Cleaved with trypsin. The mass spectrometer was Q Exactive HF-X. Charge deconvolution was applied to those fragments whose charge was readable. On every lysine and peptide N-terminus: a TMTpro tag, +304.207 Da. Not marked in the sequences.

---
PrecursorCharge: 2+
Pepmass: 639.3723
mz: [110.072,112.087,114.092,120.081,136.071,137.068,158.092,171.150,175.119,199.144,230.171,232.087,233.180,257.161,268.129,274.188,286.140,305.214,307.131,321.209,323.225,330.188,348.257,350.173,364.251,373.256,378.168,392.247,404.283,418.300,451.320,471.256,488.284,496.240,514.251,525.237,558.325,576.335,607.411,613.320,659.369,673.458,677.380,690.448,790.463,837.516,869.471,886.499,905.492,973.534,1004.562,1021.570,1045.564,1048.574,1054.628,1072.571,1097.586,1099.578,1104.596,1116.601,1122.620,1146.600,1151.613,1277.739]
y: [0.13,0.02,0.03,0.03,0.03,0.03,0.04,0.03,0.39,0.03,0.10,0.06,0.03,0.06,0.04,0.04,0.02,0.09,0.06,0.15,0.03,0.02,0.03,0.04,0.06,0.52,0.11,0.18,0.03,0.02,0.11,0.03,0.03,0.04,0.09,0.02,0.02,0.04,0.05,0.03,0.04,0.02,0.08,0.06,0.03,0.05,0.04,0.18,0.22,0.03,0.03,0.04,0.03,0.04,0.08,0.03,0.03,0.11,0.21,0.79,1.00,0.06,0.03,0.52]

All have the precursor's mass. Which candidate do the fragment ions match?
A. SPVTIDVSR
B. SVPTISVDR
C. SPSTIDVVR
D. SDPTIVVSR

C, which is SPSTIDVVR. The matched b and y ions number 3 for A, 3 for B, 11 for C and 3 for D.

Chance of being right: 99%
Ions assigned: {"R-NH3 immonium": 112.087, "y1-NH3+": 158.092, "y1+": 175.119, "y2-NH3+": 257.161, "internal PST-H2O": 268.129, "y2+": 274.188, "internal PST": 286.140, "tag ion": 305.214, "a1+": 364.251, "y3+": 373.256, "b1+": 392.247, "y4-NH3+": 471.256, "y4+": 488.284, "internal PSTID": 514.251, "b3-H2O+": 558.325, "b3+": 576.335, "internal PSTIDV": 613.320, "b4-H2O+": 659.369, "b4+": 677.380, "b5+": 790.463, "y8-NH3+": 869.471, "y8+": 886.499, "b6+": 905.492, "b7+": 1004.562, "p+": 1277.739}